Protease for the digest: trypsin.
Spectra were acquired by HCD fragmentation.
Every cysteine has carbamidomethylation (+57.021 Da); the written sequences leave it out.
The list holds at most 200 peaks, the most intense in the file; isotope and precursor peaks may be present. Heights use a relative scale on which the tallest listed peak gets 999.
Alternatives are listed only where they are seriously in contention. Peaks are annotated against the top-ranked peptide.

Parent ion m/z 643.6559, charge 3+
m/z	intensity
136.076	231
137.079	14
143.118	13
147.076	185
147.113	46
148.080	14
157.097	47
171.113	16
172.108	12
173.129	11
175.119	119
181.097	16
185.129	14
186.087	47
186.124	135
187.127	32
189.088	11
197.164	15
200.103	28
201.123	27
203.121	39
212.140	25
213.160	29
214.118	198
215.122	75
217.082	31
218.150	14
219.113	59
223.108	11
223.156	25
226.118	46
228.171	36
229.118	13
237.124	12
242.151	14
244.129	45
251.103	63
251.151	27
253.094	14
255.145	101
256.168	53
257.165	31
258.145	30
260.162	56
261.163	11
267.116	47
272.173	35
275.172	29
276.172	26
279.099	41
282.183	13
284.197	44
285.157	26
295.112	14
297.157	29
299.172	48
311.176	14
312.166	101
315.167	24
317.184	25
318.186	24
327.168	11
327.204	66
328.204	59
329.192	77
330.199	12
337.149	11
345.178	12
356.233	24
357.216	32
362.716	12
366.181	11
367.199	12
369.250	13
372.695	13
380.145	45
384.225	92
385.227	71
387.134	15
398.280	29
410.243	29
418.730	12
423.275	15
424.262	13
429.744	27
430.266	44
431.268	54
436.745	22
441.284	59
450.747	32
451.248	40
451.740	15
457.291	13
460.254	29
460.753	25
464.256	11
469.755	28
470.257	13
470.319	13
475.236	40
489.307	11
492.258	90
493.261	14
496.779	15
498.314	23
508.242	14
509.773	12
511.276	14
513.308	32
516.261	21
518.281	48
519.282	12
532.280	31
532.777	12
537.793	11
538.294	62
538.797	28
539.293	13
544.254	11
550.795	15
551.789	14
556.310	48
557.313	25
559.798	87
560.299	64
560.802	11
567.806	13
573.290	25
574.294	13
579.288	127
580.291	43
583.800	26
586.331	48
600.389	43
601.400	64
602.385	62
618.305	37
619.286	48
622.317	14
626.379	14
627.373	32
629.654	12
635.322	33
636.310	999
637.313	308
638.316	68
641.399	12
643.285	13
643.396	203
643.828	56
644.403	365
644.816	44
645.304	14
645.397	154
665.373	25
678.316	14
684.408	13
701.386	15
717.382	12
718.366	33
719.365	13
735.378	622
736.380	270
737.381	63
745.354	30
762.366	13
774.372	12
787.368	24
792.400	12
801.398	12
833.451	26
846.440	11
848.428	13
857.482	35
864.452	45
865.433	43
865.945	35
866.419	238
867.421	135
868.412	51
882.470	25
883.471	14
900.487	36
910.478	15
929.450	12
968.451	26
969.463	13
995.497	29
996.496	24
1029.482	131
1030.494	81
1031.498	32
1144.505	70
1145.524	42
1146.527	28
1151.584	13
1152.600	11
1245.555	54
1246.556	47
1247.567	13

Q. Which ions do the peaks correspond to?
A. 175.12 = y1+, 272.17 = y2+, 329.19 = y3+, 492.26 = y4+, 579.29 = y5+, 636.31 = y6+, 735.38 = y7+, 866.42 = y8+, 1029.48 = y9+, 1144.51 = y10+, 1245.56 = y11+, 865.43 = y15++, 200.10 = b2+, 441.28 = b4+, 556.31 = b5+, 684.41 = b6+, 900.49 = b8+, 450.75 = b8++, 532.28 = b9++, 255.15 = y2-NH3+, 312.17 = y3-NH3+, 475.24 = y4-NH3+, 618.31 = y6-H2O+, 619.29 = y6-NH3+, 678.32 = y12-H2O++, 311.18 = b3-NH3+, 423.28 = b4-H2O+, 424.26 = b4-NH3+, 212.14 = b4-H2O++, 538.29 = b5-H2O+, 384.23 = b7-H2O++, 882.47 = b8-H2O+, 172.11 = a2+, 157.10 = internal VG, 189.09 = internal TD-CO, 201.12 = internal ID-CO, 217.08 = internal TD, 223.11 = internal SY-CO, 228.17 = internal VK, 229.12 = internal ID, 244.13 = internal DK, 251.10 = internal SY, 267.12 = internal YM-CO, 279.10 = internal DY, 295.11 = internal YM, 327.17 = internal DKT-H2O, 345.18 = internal DKT, 357.22 = internal KID, 380.15 = internal TDY, 508.24 = internal KTDY, 136.08 = imm(Y), 137.08 = imm(Y) M+1, 493.26 = y4+ M+1, 532.78 = b9++ M+1, 539.29 = b5-H2O+ M+1, 557.31 = b5+ M+1, 580.29 = y5+ M+1, 637.31 = y6+ M+1, 638.32 = y6+ M+2, 736.38 = y7+ M+1, 737.38 = y7+ M+2, 867.42 = y8+ M+1, 883.47 = b8-H2O+ M+1, 1030.49 = y9+ M+1, 1031.50 = y9+ M+2, 1246.56 = y11+ M+1, 1247.57 = y11+ M+2

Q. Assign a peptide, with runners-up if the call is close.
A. [Carbamyl]-GVKIDKTDYMVGSYGPR (prob. 0.99)

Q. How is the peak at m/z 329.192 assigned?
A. m/z 329.192 is labelled y3+, which refers to the last 3 residues (GPR), charge 1+.

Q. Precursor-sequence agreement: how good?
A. The calculated value is m/z 643.6560, and the resulting error is -0.2 ppm.